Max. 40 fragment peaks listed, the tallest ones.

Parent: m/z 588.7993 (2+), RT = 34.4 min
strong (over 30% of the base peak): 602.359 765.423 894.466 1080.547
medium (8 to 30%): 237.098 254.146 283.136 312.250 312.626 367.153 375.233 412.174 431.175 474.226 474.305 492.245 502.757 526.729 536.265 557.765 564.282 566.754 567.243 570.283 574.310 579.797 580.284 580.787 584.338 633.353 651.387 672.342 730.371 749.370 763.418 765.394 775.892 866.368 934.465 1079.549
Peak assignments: y6+ = 765.423, y7+ = 894.466, y5+ = 602.359, y4+ = 474.305, y8-H2O++ = 502.757, y9+ = 1079.549, y3+ = 375.233, int(YQVT) = 492.245, precursor-H2O++ = 579.797, precursor-NH3++ = 580.284, b3+ = 283.136
Ranking:
1) PGQEYQVTVR, 99%
Backbone bonds with an ion: 6 of 9; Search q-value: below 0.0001; From protein: Tenascin-X (TNXB, P22105); Observed mass: 1175.584 Da; Peptide ends: one end was not made by the enzyme; Order taken from the database: G2-Q3, T8-R10

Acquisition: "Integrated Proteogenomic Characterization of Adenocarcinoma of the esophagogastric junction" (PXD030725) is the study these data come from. The origin of the sample is Homo sapiens. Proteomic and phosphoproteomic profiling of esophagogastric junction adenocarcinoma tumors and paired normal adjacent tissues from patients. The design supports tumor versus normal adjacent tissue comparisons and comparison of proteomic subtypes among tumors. Conditions of this sample: material: esophagogastric junction tissue. enzyme=trypsin. Acquisition was done on autoflex.